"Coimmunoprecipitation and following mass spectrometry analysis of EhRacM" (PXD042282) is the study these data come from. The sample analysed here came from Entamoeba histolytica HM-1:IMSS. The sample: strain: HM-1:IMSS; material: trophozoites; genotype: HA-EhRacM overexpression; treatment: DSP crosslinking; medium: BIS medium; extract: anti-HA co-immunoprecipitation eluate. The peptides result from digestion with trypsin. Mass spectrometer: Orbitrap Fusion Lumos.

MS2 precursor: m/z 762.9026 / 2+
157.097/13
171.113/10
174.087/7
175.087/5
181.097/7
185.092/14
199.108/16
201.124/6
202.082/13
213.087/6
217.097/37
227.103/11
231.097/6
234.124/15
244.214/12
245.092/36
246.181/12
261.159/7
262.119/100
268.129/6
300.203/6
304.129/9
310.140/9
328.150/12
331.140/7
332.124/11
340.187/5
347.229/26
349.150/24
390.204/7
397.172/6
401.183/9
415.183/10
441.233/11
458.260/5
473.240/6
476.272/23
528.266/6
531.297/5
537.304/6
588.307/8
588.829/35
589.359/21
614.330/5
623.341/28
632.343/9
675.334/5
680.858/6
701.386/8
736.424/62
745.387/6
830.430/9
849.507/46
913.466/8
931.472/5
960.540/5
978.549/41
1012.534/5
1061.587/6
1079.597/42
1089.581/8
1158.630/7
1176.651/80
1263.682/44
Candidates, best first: {"FNSPTEIFLETVK": "99%"}
Modified residues: none | Monoisotopic mass: 1523.7872 Da | Bonds covered: 10 of 12 | Observed mass: 1523.791 Da
Labelled peaks:
157.097  internal SP-CO
171.113  internal PT-CO
174.087  internal NS-CO
181.097  internal PT-H2O
185.092  internal SP
199.108  internal PT
201.124  internal TV
202.082  internal NS
213.087  internal TE-H2O
231.097  internal TE
234.124  a2
245.092  b2-NH3
246.181  y2
261.159  internal IF
262.119  b2
310.140  internal PTE-H2O
328.150  internal PTE
331.140  b3-H2O
332.124  b3-NH3
347.229  y3
349.150  b3
390.204  internal EIF
415.183  internal SPTE
441.233  internal PTEI
458.260  y4-H2O
476.272  y4
531.297  y9-H2O++
588.307  internal PTEIF
588.829  y10++
589.359  y5
623.341  y11-H2O++
632.343  y11++
680.858  y12-NH3++
701.386  internal PTEIFL
736.424  y6
849.507  y7
960.540  y8-H2O
978.549  y8
1061.587  y9-H2O
1079.597  y9
1158.630  y10-H2O
1176.651  y10
1263.682  y11